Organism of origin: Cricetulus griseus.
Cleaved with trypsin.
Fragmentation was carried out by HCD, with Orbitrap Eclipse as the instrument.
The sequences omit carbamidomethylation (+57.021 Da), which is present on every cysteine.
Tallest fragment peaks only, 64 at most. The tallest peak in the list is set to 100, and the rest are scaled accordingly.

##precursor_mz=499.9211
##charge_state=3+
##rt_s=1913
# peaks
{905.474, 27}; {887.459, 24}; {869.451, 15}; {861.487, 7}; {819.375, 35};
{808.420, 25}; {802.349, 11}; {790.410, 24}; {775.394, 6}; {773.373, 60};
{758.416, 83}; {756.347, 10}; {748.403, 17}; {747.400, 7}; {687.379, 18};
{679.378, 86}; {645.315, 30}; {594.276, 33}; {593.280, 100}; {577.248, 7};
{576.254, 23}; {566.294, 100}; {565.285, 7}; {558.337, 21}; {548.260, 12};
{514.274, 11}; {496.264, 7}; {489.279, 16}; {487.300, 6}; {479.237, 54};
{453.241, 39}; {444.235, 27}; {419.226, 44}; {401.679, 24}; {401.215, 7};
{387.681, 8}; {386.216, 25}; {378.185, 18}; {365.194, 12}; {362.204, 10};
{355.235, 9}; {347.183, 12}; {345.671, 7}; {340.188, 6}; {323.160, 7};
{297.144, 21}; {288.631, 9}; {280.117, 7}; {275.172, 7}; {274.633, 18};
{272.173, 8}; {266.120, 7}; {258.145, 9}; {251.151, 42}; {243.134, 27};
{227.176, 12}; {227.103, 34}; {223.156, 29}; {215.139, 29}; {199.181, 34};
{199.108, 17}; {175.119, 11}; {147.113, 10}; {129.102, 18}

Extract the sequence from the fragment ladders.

The precursor at m/z 499.9211, charge 3+, has a neutral mass of 1496.741 Da.

In the y series, reading runs from the C-terminus and begins at water plus a proton (19.018):
y1 147.113: +128.095 = K
y2 275.172: +128.059 = Q
y3 362.204: +87.032 = S
y4 419.226: +57.022 = G
y5 566.294: +147.068 = F
y6 679.378: +113.084 = L/I
y7 808.420: +129.042 = E
y8 905.474: +97.054 = P
Mass difference, last y ion to MH+: 592.27 = residues left unassigned

b series from the N-terminal end, starting value H+ (1.007):
b2 251.151: +250.144 = perhaps H + L/I (order unknown)
b3 365.194: +114.043 = N
b4 479.237: +114.043 = N
b5 593.280: +114.043 = N
b7 819.375: +226.095 = perhaps E + P (order unknown)

Reading, N- to C-terminus: <gap 250.144>NNNPELFGSQK (unresolved stretches are given as masses). Each L may be isoleucine.

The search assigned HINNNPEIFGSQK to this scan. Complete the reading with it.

250.144: HI, 250.143 by calculation
Peptide mass: 1496.737 Da (calculated).

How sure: 99%
Peak annotations: y1 147.113; y2 275.172; y3 362.204; y4 419.226; y5 566.294; y6 679.378; y7 808.420; y8 905.474; y8 2+ 453.241; b2 251.151; b3 365.194; b4 479.237; b5 593.280; b5 2+ 297.144; b6 2+ 345.671; b7 819.375; y1-H2O 129.102; y2-NH3 258.145; y4-H2O 401.215; y7-H2O 790.410; y8-H2O 887.459; y8-H2O 2+ 444.235; b3-H2O 347.183; b5-NH3 576.254; b5-NH3 2+ 288.631; b7-NH3 802.349; b7-NH3 2+ 401.679; a2 223.156; a5 565.285; internal-PE-CO 199.108; internal-EI-CO 215.139; internal-PE 227.103; internal-EI 243.134; internal-PEI 340.188